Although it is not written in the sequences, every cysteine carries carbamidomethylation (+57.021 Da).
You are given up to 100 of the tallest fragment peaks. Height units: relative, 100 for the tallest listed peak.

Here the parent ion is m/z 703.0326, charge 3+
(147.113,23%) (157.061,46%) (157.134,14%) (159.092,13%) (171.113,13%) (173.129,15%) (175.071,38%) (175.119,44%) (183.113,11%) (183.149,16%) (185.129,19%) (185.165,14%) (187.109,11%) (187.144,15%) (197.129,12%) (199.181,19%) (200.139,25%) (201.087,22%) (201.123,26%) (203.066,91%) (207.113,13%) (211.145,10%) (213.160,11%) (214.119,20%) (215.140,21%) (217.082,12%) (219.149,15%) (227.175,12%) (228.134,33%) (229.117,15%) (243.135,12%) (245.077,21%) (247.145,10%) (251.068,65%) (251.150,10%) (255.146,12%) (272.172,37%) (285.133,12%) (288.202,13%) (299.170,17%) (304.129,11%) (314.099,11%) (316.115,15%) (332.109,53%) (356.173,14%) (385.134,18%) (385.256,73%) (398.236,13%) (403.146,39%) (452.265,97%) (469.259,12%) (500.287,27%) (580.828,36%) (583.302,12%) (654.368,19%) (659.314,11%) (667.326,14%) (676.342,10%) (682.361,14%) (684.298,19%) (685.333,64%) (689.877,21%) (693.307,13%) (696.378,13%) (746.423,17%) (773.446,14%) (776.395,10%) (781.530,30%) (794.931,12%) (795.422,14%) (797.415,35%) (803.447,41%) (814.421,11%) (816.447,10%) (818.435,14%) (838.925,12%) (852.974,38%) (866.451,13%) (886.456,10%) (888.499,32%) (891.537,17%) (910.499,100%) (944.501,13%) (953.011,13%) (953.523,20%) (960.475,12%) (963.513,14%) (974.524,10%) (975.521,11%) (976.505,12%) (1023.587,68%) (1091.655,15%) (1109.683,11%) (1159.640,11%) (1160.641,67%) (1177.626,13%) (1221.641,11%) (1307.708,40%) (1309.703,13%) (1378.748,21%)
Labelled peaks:
- 157.134: internal-LA-CO
- 171.113: internal-AV
- 173.129: internal-TV-CO
- 175.071: a2
- 175.119: y1
- 183.113: internal-TV-H2O
- 183.149: internal-IP-CO
- 185.129: internal-LA
- 199.181: internal-IL-CO
- 200.139: internal-NL-CO
- 201.087: internal-EA
- 201.123: internal-TV
- 203.066: b2
- 211.145: internal-IP
- 214.119: internal-VN
- 217.082: internal-DE-CO
- 227.175: internal-IL
- 228.134: internal-NL
- 229.117: internal-DI
- 245.077: internal-DE
- 251.150: internal-HI
- 255.146: y2-NH3
- 272.172: y2
- 285.133: internal-FH
- 299.170: internal-NLA
- 314.099: b3-H2O
- 316.115: internal-DEA
- 332.109: b3
- 356.173: internal-AFH
- 385.134: b4-H2O
- 385.256: y3
- 403.146: b4
- 469.259: internal-LAFH
- 500.287: y4
- 580.828: y10^2+
- 689.877: y12^2+
- 746.423: y13^2+
- 794.931: y14-NH3^2+
- 797.415: y7
- 803.447: y14^2+
- 852.974: y15^2+
- 888.499: y16^2+
- 910.499: y8
- 944.501: y17-NH3^2+
- 953.011: y17^2+
- 1023.587: y9
- 1160.641: y10
- 1307.708: y11
- 1378.748: y12
Best candidate: SDEAVNLAFHILN[-17.0265]TVDIPR
Reliability: moderate, 70%

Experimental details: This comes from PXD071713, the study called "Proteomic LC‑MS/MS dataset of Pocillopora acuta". Sampled organism(s): Pocillopora acuta. Sample conditions: material: whole larvae (pool of 10); time: planula larva. The digest was prepared with trypsin. The peptide ions were fragmented by HCD; the mass spectrometer was Q Exactive HF.